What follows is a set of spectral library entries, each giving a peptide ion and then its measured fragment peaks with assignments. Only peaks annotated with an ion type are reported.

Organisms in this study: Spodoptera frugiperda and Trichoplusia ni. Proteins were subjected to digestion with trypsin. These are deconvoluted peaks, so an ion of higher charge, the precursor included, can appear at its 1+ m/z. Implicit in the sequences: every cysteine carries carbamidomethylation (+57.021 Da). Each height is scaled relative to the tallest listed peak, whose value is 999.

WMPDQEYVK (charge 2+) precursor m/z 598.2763
129.102	59	y1-H2O
130.086	62	y1-NH3
136.076	100	immonium Y
147.113	147	y1
159.092	329	immonium W
246.181	58	y2
290.132	999	a2
318.127	145	b2
341.145	176	PDQ internal
409.245	167	y3
439.714	167	y7++
470.188	427	PDQE internal
538.287	99	y4
633.254	607	PDQEY internal
649.325	119	y5-NH3
666.346	330	y5
732.322	127	PDQEYV internal
781.372	96	y6
878.427	877	y7
Confidence in the match: 99%

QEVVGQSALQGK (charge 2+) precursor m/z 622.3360
204.134	91	y2
230.113	89	a2
240.098	185	b2-H2O
241.082	56	b2-NH3
242.151	109	LQ internal
258.109	272	b2
315.167	85	y3-NH3
332.194	95	y3
339.165	191	b3-H2O
340.152	98	b3-NH3
357.179	259	b3
445.275	84	y4
603.344	235	y6
788.429	999	y8
986.560	169	y10
Confidence in the match: 99%